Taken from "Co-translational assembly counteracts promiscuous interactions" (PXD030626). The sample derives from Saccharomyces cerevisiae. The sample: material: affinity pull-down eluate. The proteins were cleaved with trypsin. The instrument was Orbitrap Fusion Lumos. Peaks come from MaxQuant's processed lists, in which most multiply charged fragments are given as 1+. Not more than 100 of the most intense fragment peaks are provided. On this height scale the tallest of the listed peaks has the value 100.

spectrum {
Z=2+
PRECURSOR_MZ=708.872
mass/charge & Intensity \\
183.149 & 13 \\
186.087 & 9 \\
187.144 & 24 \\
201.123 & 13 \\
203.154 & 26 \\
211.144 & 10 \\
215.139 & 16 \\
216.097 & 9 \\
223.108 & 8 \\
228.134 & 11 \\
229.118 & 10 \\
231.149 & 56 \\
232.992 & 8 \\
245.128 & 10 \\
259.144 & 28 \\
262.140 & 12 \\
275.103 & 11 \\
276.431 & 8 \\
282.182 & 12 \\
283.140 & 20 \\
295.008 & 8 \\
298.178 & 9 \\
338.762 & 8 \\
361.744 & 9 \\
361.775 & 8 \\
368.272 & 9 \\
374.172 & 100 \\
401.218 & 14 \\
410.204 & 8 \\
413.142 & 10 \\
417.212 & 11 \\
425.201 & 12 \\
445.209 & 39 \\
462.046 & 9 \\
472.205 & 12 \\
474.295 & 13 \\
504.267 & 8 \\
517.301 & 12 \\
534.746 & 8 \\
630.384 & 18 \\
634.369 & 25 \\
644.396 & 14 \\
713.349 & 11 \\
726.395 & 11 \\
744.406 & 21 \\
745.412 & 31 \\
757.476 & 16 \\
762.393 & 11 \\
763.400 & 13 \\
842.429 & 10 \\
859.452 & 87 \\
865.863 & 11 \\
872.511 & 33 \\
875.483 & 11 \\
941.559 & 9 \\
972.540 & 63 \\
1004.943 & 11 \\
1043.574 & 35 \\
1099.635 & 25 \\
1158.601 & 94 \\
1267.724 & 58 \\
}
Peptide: no confident match